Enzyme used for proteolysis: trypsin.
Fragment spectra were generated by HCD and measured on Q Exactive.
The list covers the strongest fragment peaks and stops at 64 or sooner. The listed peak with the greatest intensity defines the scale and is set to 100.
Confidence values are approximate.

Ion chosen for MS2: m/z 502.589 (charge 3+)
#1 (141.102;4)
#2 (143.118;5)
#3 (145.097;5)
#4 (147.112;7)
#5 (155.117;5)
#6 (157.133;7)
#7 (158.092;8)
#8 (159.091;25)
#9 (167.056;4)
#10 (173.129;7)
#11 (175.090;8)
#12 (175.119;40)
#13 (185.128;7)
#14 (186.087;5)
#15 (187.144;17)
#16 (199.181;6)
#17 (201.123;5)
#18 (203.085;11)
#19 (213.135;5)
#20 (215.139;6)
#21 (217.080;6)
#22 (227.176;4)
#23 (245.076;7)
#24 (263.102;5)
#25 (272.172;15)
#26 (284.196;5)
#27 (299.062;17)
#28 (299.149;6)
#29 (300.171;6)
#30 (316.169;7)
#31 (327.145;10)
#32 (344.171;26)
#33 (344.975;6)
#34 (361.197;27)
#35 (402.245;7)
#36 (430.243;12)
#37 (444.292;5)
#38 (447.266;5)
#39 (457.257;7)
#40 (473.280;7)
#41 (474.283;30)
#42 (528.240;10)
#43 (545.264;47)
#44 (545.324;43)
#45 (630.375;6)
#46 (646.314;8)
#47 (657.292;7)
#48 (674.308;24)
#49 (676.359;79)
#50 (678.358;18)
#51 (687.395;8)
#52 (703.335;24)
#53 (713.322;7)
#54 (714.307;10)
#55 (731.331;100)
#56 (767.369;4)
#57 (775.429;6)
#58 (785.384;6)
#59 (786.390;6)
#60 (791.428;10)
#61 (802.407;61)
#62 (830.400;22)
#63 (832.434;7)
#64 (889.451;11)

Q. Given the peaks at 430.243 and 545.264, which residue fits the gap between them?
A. With a residue mass of 115.027, aspartate (D) matches the gap of 115.021.

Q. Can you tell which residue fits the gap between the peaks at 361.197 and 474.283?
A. A residue mass of 113.084, that of leucine or isoleucine (L/I), matches the observed gap of 113.086.

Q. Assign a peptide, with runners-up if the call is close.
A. RTTADEGVMALWR (99%)

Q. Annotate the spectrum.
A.
internal-AL-CO	157.133
y1-NH3+	158.092
W immonium	159.091
internal-MA-CO	175.090
y1+	175.119
internal-AL	185.128
internal-MA	203.085
internal-DE-CO	217.080
internal-DE	245.076
internal-LW	300.171
internal-MAL	316.169
y2-NH3+	344.171
y2+	361.197
a4+	402.245
b4+	430.243
y3-NH3+	457.257
y3+	474.283
b5-NH3+	528.240
b5+	545.264
y4+	545.324
a6+	646.314
b6-NH3+	657.292
b6+	674.308
y5+	676.359
a7+	703.335
b7-H2O+	713.322
b7-NH3+	714.307
b7+	731.331
y6+	775.429
a8+	802.407
b8+	830.400

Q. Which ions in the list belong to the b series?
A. b4, b5, b6, b7 and b8.